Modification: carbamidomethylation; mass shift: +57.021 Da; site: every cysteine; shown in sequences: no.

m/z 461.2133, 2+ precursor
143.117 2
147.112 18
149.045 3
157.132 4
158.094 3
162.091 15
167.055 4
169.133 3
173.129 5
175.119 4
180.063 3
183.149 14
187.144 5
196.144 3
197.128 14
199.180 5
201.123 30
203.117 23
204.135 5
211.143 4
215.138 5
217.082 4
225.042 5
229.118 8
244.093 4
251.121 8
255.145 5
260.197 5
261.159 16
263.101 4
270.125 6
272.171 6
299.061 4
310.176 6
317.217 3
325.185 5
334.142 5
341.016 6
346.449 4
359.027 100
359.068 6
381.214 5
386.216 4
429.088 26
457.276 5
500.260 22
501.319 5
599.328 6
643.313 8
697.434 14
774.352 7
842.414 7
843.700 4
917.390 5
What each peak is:
ion	m/z
y1+	147.112
a2+	251.121
y2+	310.176
y3+	381.214
y5+	643.313
y6+	774.352
Putative peptide: FMDFAYK [90%]
Monoisotopic mass: 920.4102 Da; Precursor mass error: +2.0 ppm; Share of listed intensity explained: 10%; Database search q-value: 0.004; Measured neutral mass: 920.412 Da; Order not shown by the fragments: D3-F4

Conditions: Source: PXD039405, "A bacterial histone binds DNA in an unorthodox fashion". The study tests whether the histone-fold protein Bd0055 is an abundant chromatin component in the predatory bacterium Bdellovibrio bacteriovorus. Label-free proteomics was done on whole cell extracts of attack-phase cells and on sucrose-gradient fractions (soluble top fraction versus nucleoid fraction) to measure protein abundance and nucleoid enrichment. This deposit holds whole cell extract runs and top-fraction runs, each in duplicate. Sample conditions: organism: Bdellovibrio bacteriovorus; material: cells; extract: whole cell extract; method: Q Exactive, HCD, 120 min gradient. For digestion, trypsin was used. Fragmentation was carried out by HCD.